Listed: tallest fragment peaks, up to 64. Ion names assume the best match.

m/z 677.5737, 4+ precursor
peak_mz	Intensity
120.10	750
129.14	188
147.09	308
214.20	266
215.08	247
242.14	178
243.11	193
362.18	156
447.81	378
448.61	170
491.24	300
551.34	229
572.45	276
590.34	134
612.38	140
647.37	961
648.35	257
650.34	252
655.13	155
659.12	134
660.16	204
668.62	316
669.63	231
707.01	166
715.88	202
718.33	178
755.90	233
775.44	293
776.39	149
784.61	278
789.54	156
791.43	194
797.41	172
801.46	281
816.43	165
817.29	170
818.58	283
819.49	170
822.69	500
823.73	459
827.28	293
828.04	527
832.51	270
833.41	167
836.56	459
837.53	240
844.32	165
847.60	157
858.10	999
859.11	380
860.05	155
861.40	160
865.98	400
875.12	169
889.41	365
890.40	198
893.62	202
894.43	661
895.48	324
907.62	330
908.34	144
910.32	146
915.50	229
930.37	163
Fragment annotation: nothing assigned
ID: no reliable match
Observed mass: 2706.266 Da

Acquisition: The sample originates from Mus musculus. Conditions of this sample: material: foetal testis; time: embryonic day 16.5; genotype: wild type; treatment: benzonase; extract: anti-HA immunoprecipitation. For digestion, trypsin was used. Peptides were fragmented with HCD and the spectra were recorded on Orbitrap Fusion Lumos. MS2 resolution: low (0.5 m/z tolerance).